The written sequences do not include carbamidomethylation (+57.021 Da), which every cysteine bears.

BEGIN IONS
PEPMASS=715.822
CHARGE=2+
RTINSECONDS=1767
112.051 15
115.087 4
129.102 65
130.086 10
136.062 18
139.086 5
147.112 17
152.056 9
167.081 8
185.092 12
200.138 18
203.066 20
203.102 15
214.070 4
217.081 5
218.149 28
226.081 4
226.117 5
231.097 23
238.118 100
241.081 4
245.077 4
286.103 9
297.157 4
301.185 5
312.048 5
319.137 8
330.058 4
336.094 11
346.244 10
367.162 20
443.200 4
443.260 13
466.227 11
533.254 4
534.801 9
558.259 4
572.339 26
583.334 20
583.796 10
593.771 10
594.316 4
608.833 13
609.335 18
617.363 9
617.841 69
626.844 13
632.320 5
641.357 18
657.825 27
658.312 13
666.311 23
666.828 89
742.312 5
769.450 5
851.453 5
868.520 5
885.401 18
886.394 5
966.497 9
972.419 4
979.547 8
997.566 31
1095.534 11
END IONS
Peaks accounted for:
147.112 y1+ +K
218.149 y2+ +A
346.244 y3+ +K
572.339 y5+ +PE
966.497 y8+ +VKS[+79.9663]
1095.534 y9+ +E
583.796 y10++ +A
632.320 y11++ +P
336.094 b3+ +S[+79.9663]PA
129.102 y1-H2O+
130.086 y1-NH3+
200.138 y2-H2O+
641.357 y6-H3PO4+
769.450 y7-H3PO4+
868.520 y8-H3PO4+
997.566 y9-H3PO4+
534.801 y10-H3PO4++
583.334 y11-H3PO4++
167.081 b2-H3PO4+
238.118 b3-H3PO4+
367.162 b4-H3PO4+
466.227 b5-H3PO4+
558.259 b10-H3PO4++
666.828 precursor-H3PO4++
Sequence: S[+79.9663]PAEVKS[+79.9663]PEKAK
Assignment confidence: 0.99
Elemental formula: C55H97N15O25P2; Theoretical neutral mass: 1429.6255 Da; Neutral mass: 1429.629 Da; Order not fixed by the main ion series: V5-S7, P8-E9

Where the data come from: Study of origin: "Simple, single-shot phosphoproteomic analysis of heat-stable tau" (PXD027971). The study's record names Macaca mulatta and Rattus norvegicus. The sample was digested using trypsin. The data come from Q Exactive.